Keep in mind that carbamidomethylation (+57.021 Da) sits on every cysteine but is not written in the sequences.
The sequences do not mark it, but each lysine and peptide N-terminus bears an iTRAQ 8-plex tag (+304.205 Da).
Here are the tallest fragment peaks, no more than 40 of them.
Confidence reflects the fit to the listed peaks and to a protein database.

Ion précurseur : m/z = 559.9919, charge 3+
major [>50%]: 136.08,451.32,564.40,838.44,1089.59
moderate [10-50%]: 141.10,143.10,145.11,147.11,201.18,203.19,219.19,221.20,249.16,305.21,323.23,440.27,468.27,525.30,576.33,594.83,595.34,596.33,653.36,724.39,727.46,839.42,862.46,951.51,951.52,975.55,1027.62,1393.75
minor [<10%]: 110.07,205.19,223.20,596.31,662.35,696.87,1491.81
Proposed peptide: YQGANLYIK (weak, 55%) / YQGANLYLK (weak, 40%)
The I/L forms fit the peaks equally well.
Precursor neutral mass: 1676.954 Da
Ions assigned, taking the likeliest candidate:
  136.08 immonium Y
  305.21 tag ion
  440.27 a1
  451.32 y1
  468.27 b1
  564.40 y2
  596.33 b2
  653.36 b3
  724.39 b4
  727.46 y3
  838.44 b5
  951.52 b6

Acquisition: The sample comes from Arachis hypogaea. The sample: run type: fraction series; material: shell; extract: high-pH reversed-phase peptide fraction; itraq channels: mixed treatment conditions. The sample was digested using trypsin. Data were collected on TripleTOF 5600.